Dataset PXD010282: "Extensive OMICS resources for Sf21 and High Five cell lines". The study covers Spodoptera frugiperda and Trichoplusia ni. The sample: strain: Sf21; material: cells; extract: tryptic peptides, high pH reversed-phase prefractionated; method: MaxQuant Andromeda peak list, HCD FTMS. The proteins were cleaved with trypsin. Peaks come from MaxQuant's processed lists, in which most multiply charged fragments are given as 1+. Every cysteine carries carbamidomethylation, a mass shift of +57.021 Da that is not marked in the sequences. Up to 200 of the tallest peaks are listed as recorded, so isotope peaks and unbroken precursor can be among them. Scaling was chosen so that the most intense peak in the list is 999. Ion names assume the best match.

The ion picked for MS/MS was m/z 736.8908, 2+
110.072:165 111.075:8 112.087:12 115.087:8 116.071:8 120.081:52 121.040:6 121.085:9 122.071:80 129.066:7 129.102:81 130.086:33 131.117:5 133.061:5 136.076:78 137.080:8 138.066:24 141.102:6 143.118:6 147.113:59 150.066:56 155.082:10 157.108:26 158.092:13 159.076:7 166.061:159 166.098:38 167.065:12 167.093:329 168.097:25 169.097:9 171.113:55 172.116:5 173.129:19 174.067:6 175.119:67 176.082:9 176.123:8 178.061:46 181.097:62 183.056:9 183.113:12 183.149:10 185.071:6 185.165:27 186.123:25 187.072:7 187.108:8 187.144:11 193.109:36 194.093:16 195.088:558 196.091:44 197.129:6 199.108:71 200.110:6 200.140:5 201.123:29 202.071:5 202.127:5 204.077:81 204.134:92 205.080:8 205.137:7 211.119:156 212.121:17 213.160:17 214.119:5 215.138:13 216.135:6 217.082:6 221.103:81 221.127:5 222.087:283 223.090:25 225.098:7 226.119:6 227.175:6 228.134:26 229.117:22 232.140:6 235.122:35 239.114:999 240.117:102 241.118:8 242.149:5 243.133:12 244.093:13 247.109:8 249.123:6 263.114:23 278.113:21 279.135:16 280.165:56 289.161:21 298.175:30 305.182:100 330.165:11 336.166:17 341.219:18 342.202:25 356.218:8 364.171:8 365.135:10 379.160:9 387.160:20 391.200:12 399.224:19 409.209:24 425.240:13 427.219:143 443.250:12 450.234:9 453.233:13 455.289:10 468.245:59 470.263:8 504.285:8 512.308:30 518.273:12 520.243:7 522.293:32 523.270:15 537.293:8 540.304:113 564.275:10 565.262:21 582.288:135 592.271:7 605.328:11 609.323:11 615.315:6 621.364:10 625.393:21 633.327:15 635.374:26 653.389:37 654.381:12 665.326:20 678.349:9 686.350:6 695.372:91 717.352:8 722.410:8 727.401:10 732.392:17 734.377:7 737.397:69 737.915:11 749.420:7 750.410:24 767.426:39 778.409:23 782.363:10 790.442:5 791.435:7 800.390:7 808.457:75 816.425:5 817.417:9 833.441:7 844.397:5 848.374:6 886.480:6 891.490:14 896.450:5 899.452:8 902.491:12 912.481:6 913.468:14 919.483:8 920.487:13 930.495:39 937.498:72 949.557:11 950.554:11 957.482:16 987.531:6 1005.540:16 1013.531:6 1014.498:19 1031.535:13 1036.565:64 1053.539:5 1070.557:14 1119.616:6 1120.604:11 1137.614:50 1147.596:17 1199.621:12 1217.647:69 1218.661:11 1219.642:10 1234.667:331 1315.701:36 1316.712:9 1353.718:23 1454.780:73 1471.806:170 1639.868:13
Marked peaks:
* 147.113 = y1 +K
* 204.134 = y2 +G
* 305.182 = y3 +T
* 468.245 = y4 +Y
* 582.288 = y5 +N
* 695.372 = y6 +L
* 808.457 = y7 +L
* 937.498 = y8 +E
* 1036.565 = y9 +V
* 1137.614 = y10 +T
* 1234.667 = y11 +P
* 239.114 = b2 +TH
* 336.166 = b3 +P
* 665.326 = b6 +TVE
* 778.409 = b7 +L
* 891.490 = b8 +L
* 1005.540 = b9 +N
* 129.102 = y1-H2O
* 130.086 = y1-NH3
* 186.123 = y2-H2O
* 187.108 = y2-NH3
* 450.234 = y4-H2O
* 564.275 = y5-H2O
* 565.262 = y5-NH3
* 678.349 = y6-NH3
* 790.442 = y7-H2O
* 791.435 = y7-NH3
* 919.483 = y8-H2O
* 1217.647 = y11-NH3
* 609.323 = y11-NH3²⁺
* 1353.718 = y12-H2O
* 221.103 = b2-H2O
* 518.273 = b5-H2O
* 987.531 = b9-H2O
* 211.119 = a2
* 750.410 = a7
* 159.076 = int(TG)
* 171.113 = int(PT-CO)
* 173.129 = int(TV-CO)
* 181.097 = int(PT-H2O)
* 183.113 = int(TV-H2O)
* 199.108 = int(PT)
* 200.140 = int(LN-CO)
* 201.123 = int(TV)
* 215.138 = int(EL-CO)
* 227.175 = int(LL)
* 228.134 = int(LN)
* 229.117 = int(VE)
* 243.133 = int(EL)
* 278.113 = int(NY)
* 280.165 = int(PTV-H2O)
* 298.175 = int(PTV)
* 330.165 = int(TVE)
* 341.219 = int(LLN)
* 342.202 = int(VEL)
* 356.218 = int(ELL)
* 379.160 = int(NYT)
* 391.200 = int(LNY)
* 427.219 = int(PTVE)
* 443.250 = int(TVEL)
* 455.289 = int(VELL)
* 470.263 = int(ELLN)
* 504.285 = int(LLNY)
* 540.304 = int(PTVEL)
* 653.389 = int(PTVELL)
* 110.072 = H immonium
* 136.076 = Y immonium
* 111.075 = H immonium iso1
* 137.080 = Y immonium iso1
* 172.116 = int(PT-CO) iso1
* 200.110 = int(PT) iso1
* 202.127 = int(TV) iso1
* 205.137 = y2 iso1
* 212.121 = a2 iso1
* 240.117 = b2 iso1
* 241.118 = b2 iso2
* 1218.661 = y11-NH3 iso1
Putative peptide: THPTVELLNYTGK, 0.99
Mods: none | Elemental formula: C66H105N17O21 | Monoisotopic mass: 1471.7671 Da | Mass error: -0.0 ppm | Intensity explained: 54% | Order not shown by the fragments: T1-H2